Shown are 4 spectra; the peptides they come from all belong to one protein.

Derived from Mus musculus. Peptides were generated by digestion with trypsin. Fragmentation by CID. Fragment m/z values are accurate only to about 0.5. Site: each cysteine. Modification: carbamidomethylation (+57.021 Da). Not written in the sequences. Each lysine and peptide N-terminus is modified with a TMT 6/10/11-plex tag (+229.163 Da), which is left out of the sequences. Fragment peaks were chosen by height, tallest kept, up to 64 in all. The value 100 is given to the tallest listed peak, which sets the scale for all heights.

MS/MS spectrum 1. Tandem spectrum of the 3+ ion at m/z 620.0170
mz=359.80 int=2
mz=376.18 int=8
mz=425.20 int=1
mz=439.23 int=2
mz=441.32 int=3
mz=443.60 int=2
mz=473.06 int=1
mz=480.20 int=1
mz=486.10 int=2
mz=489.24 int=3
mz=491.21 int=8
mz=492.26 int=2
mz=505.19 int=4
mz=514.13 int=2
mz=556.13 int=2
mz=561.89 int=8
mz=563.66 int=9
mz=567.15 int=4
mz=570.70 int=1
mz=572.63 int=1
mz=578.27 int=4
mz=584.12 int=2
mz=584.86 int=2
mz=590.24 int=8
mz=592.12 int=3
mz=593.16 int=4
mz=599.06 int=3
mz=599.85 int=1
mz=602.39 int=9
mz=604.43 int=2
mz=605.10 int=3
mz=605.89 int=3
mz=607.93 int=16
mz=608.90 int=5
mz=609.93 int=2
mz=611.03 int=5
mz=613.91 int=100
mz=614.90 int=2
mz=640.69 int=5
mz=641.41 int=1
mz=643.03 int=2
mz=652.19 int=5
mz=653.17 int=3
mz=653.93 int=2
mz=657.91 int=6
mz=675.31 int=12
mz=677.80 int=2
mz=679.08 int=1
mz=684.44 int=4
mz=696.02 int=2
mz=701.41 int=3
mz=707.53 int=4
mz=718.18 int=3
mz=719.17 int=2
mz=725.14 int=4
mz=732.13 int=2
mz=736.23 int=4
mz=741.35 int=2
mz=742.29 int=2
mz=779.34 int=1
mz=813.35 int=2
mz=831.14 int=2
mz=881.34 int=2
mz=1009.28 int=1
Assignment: FLEYVQLGTSDK
Reliability: confident, 99%
Matched peaks:
mz=359.80 int=2 ?
mz=376.18 int=8 y1
mz=425.20 int=1 ?
mz=439.23 int=2 ?
mz=441.32 int=3 ?
mz=443.60 int=2 ?
mz=473.06 int=1 ?
mz=480.20 int=1 ?
mz=486.10 int=2 ?
mz=489.24 int=3 y7++
mz=491.21 int=8 y2
mz=492.26 int=2 y2 iso1
mz=505.19 int=4 ?
mz=514.13 int=2 ?
mz=556.13 int=2 ?
mz=561.89 int=8 b7++
mz=563.66 int=9 ?
mz=567.15 int=4 ?
mz=570.70 int=1 ?
mz=572.63 int=1 ?
mz=578.27 int=4 y3
mz=584.12 int=2 ?
mz=584.86 int=2 ?
mz=590.24 int=8 b8++
mz=592.12 int=3 ?
mz=593.16 int=4 ?
mz=599.06 int=3 ?
mz=599.85 int=1 ?
mz=602.39 int=9 ?
mz=604.43 int=2 ?
mz=605.10 int=3 ?
mz=605.89 int=3 ?
mz=607.93 int=16 ?
mz=608.90 int=5 ?
mz=609.93 int=2 ?
mz=611.03 int=5 ?
mz=613.91 int=100 precursor-H2O+++
mz=614.90 int=2 ?
mz=640.69 int=5 ?
mz=641.41 int=1 ?
mz=643.03 int=2 ?
mz=652.19 int=5 ?
mz=653.17 int=3 ?
mz=653.93 int=2 ?
mz=657.91 int=6 ?
mz=675.31 int=12 b10-H2O++
mz=677.80 int=2 ?
mz=679.08 int=1 ?
mz=684.44 int=4 ?
mz=696.02 int=2 ?
mz=701.41 int=3 ?
mz=707.53 int=4 ?
mz=718.18 int=3 ?
mz=719.17 int=2 ?
mz=725.14 int=4 ?
mz=732.13 int=2 ?
mz=736.23 int=4 y5
mz=741.35 int=2 y11++
mz=742.29 int=2 ?
mz=779.34 int=1 ?
mz=813.35 int=2 ?
mz=831.14 int=2 ?
mz=881.34 int=2 ?
mz=1009.28 int=1 ?

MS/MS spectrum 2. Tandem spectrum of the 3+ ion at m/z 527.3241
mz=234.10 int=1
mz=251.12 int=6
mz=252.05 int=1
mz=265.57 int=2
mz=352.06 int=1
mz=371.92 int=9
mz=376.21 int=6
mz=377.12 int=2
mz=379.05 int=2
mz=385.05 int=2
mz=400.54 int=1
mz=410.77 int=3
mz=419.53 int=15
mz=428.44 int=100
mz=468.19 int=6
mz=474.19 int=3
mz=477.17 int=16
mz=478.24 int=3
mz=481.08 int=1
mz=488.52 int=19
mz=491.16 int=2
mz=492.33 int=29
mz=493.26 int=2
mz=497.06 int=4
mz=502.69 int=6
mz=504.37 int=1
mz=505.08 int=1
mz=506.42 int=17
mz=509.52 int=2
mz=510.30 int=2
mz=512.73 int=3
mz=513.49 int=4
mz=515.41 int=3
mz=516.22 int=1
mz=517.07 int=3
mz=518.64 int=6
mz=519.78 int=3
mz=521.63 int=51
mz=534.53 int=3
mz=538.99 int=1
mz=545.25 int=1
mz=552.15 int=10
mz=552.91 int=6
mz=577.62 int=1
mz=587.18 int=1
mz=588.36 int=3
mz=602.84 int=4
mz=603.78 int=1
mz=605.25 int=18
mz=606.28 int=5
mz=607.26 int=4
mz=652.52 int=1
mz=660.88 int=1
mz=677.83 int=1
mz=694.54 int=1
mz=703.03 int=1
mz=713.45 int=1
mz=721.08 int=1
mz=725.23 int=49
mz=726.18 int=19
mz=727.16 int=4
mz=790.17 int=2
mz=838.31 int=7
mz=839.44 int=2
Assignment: IGIPDLHQTK
Reliability: confident, 98%
Matched peaks:
mz=234.10 int=1 ?
mz=251.12 int=6 ?
mz=252.05 int=1 ?
mz=265.57 int=2 ?
mz=352.06 int=1 ?
mz=371.92 int=9 y4++ or a2
mz=376.21 int=6 y1
mz=377.12 int=2 y1 iso1
mz=379.05 int=2 ?
mz=385.05 int=2 ?
mz=400.54 int=1 ?
mz=410.77 int=3 ?
mz=419.53 int=15 b6++ or y5-H2O++
mz=428.44 int=100 y5++
mz=468.19 int=6 ?
mz=474.19 int=3 ?
mz=477.17 int=16 y2
mz=478.24 int=3 y2 iso1
mz=481.08 int=1 ?
mz=488.52 int=19 b7++
mz=491.16 int=2 ?
mz=492.33 int=29 ?
mz=493.26 int=2 ?
mz=497.06 int=4 ?
mz=502.69 int=6 ?
mz=504.37 int=1 ?
mz=505.08 int=1 ?
mz=506.42 int=17 ?
mz=509.52 int=2 ?
mz=510.30 int=2 ?
mz=512.73 int=3 ?
mz=513.49 int=4 ?
mz=515.41 int=3 ?
mz=516.22 int=1 ?
mz=517.07 int=3 ?
mz=518.64 int=6 ?
mz=519.78 int=3 ?
mz=521.63 int=51 precursor-H2O+++
mz=534.53 int=3 ?
mz=538.99 int=1 ?
mz=545.25 int=1 ?
mz=552.15 int=10 b8++
mz=552.91 int=6 ?
mz=577.62 int=1 ?
mz=587.18 int=1 ?
mz=588.36 int=3 ?
mz=602.84 int=4 b9++
mz=603.78 int=1 ?
mz=605.25 int=18 y3
mz=606.28 int=5 y3 iso1
mz=607.26 int=4 ?
mz=652.52 int=1 ?
mz=660.88 int=1 ?
mz=677.83 int=1 ?
mz=694.54 int=1 ?
mz=703.03 int=1 ?
mz=713.45 int=1 ?
mz=721.08 int=1 ?
mz=725.23 int=49 b5
mz=726.18 int=19 b5 iso1
mz=727.16 int=4 ?
mz=790.17 int=2 ?
mz=838.31 int=7 b6
mz=839.44 int=2 b6 iso1

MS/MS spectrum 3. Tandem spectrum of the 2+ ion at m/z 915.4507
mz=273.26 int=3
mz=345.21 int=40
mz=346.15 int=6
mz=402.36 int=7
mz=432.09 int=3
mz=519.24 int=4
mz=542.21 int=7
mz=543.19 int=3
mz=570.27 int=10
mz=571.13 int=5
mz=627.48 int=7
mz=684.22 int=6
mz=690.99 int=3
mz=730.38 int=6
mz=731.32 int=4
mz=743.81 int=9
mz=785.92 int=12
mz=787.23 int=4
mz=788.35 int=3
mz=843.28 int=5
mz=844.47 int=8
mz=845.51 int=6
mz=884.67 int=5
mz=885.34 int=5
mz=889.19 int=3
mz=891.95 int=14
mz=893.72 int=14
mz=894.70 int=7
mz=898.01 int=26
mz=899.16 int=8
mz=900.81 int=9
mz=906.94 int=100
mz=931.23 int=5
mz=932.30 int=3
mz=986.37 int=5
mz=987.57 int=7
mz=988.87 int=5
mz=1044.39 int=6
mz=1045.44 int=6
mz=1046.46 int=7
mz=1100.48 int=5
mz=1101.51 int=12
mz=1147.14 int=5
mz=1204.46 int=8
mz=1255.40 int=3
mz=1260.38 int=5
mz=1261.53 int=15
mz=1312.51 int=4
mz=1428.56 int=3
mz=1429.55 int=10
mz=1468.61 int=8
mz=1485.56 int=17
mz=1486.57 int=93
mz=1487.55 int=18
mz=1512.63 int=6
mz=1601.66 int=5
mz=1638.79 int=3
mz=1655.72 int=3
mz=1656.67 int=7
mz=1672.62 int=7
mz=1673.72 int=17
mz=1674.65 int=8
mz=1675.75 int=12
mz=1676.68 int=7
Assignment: DGPAGGTGGSGGPGGSLGSR
Reliability: confident, 99%
Matched peaks:
mz=273.26 int=3 ?
mz=345.21 int=40 b1
mz=346.15 int=6 ?
mz=402.36 int=7 b2
mz=432.09 int=3 y4
mz=519.24 int=4 y5
mz=542.21 int=7 a4
mz=543.19 int=3 ?
mz=570.27 int=10 b4
mz=571.13 int=5 b4 iso1
mz=627.48 int=7 b5
mz=684.22 int=6 b6
mz=690.99 int=3 ?
mz=730.38 int=6 y8
mz=731.32 int=4 ?
mz=743.81 int=9 y19++
mz=785.92 int=12 ?
mz=787.23 int=4 y9
mz=788.35 int=3 ?
mz=843.28 int=5 ?
mz=844.47 int=8 y10
mz=845.51 int=6 ?
mz=884.67 int=5 ?
mz=885.34 int=5 ?
mz=889.19 int=3 ?
mz=891.95 int=14 ?
mz=893.72 int=14 ?
mz=894.70 int=7 ?
mz=898.01 int=26 ?
mz=899.16 int=8 ?
mz=900.81 int=9 ?
mz=906.94 int=100 ?
mz=931.23 int=5 ?
mz=932.30 int=3 ?
mz=986.37 int=5 b10
mz=987.57 int=7 ?
mz=988.87 int=5 ?
mz=1044.39 int=6 ?
mz=1045.44 int=6 y13
mz=1046.46 int=7 ?
mz=1100.48 int=5 b12
mz=1101.51 int=12 ?
mz=1147.14 int=5 ?
mz=1204.46 int=8 ?
mz=1255.40 int=3 ?
mz=1260.38 int=5 ?
mz=1261.53 int=15 ?
mz=1312.51 int=4 ?
mz=1428.56 int=3 y18
mz=1429.55 int=10 ?
mz=1468.61 int=8 y19-NH3
mz=1485.56 int=17 y19
mz=1486.57 int=93 ?
mz=1487.55 int=18 ?
mz=1512.63 int=6 ?
mz=1601.66 int=5 ?
mz=1638.79 int=3 ?
mz=1655.72 int=3 b19
mz=1656.67 int=7 ?
mz=1672.62 int=7 ?
mz=1673.72 int=17 ?
mz=1674.65 int=8 ?
mz=1675.75 int=12 ?
mz=1676.68 int=7 ?

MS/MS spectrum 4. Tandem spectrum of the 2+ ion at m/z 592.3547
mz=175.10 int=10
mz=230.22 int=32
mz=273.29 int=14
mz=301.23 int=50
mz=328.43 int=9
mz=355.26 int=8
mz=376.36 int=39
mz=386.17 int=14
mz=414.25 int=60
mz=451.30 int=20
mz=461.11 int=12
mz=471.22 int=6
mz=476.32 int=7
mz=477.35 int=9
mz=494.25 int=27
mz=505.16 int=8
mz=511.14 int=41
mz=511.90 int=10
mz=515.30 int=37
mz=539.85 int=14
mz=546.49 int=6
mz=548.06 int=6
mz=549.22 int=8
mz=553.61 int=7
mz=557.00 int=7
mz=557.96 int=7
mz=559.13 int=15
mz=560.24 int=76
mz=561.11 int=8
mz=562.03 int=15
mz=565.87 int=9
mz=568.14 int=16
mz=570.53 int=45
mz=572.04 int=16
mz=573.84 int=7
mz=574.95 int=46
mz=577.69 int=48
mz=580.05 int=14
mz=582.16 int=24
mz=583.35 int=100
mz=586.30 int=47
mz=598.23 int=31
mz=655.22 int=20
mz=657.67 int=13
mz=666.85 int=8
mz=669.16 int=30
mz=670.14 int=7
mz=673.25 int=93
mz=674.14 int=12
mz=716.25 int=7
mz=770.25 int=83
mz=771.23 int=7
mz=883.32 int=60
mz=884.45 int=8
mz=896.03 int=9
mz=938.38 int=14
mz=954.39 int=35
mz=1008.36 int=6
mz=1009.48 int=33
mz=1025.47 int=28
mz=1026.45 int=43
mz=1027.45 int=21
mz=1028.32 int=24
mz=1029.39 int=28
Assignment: ALTASPPAAR
Reliability: confident, 99%
Matched peaks:
mz=175.10 int=10 y1
mz=230.22 int=32 ?
mz=273.29 int=14 a1
mz=301.23 int=50 b1
mz=328.43 int=9 ?
mz=355.26 int=8 ?
mz=376.36 int=39 ?
mz=386.17 int=14 a2
mz=414.25 int=60 b2 or y4
mz=451.30 int=20 ?
mz=461.11 int=12 ?
mz=471.22 int=6 ?
mz=476.32 int=7 ?
mz=477.35 int=9 ?
mz=494.25 int=27 y5-NH3
mz=505.16 int=8 ?
mz=511.14 int=41 y5
mz=511.90 int=10 ?
mz=515.30 int=37 b3
mz=539.85 int=14 ?
mz=546.49 int=6 ?
mz=548.06 int=6 ?
mz=549.22 int=8 ?
mz=553.61 int=7 ?
mz=557.00 int=7 ?
mz=557.96 int=7 ?
mz=559.13 int=15 ?
mz=560.24 int=76 ?
mz=561.11 int=8 ?
mz=562.03 int=15 ?
mz=565.87 int=9 ?
mz=568.14 int=16 b4-H2O
mz=570.53 int=45 ?
mz=572.04 int=16 ?
mz=573.84 int=7 ?
mz=574.95 int=46 ?
mz=577.69 int=48 ?
mz=580.05 int=14 ?
mz=582.16 int=24 ?
mz=583.35 int=100 precursor-H2O++
mz=586.30 int=47 b4
mz=598.23 int=31 y6
mz=655.22 int=20 b5-H2O
mz=657.67 int=13 ?
mz=666.85 int=8 ?
mz=669.16 int=30 y7
mz=670.14 int=7 y7 iso1
mz=673.25 int=93 b5
mz=674.14 int=12 b5 iso1
mz=716.25 int=7 ?
mz=770.25 int=83 y8
mz=771.23 int=7 y8 iso1
mz=883.32 int=60 y9
mz=884.45 int=8 y9 iso1
mz=896.03 int=9 ?
mz=938.38 int=14 b8
mz=954.39 int=35 ?
mz=1008.36 int=6 ?
mz=1009.48 int=33 b9
mz=1025.47 int=28 ?
mz=1026.45 int=43 ?
mz=1027.45 int=21 ?
mz=1028.32 int=24 ?
mz=1029.39 int=28 ?

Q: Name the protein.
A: SH3 and multiple ankyrin repeat domains protein 1 (Shank1, D3YZU1).